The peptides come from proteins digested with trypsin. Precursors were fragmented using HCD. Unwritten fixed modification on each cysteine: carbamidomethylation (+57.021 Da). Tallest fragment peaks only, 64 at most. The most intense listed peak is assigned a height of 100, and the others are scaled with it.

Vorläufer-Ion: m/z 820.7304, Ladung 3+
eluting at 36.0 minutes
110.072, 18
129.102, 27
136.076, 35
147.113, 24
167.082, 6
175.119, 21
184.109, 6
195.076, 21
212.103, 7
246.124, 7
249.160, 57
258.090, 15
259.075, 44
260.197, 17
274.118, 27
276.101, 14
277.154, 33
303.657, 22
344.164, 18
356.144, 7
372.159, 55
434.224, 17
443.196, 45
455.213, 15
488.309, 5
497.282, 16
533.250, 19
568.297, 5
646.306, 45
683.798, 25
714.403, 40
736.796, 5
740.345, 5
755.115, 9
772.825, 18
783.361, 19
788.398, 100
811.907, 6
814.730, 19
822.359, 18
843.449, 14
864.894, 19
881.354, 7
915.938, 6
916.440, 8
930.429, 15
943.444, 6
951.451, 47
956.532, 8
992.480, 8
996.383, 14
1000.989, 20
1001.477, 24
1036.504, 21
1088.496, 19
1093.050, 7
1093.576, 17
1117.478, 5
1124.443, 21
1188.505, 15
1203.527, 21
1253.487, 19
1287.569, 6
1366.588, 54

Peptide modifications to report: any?
Yes. To report: oxidation on M2.

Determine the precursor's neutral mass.
First m/z − 1.00728, then × 3: 2459.169 Da.

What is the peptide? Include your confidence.
QM(ox)IAVADENQNHHLEPEEVLK [99%]

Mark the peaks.
147.113 = y(1); 260.197 = y(2); 488.309 = y(4); 714.403 = y(6); 843.449 = y(7); 956.532 = y(8); 1093.576 = y(9); 915.938 = y(15)++; 951.451 = y(16)++; 1000.989 = y(17)++; 1036.504 = y(18)++; 1093.050 = y(19)++; 276.101 = b(2); 129.102 = y(1)-H2O; 992.480 = y(17)-NH3++; 212.103 = b(2)-CH4SO; 258.090 = b(2)-H2O; 259.075 = b(2)-NH3; 372.159 = b(3)-NH3; 443.196 = b(4)-NH3; 864.894 = b(15)-H2O++; 814.730 = precursor-H2O+++; 356.144 = EPE internal; 455.213 = PEEV internal; 568.297 = PEEVL internal; 110.072 = imm. H; 916.440 = y(15)++ isotope

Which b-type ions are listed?
b2.

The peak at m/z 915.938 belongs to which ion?
At m/z 915.938: y(15)++, corresponding to the last 15 residues (DENQNHHLEPEEVLK), charge 2+.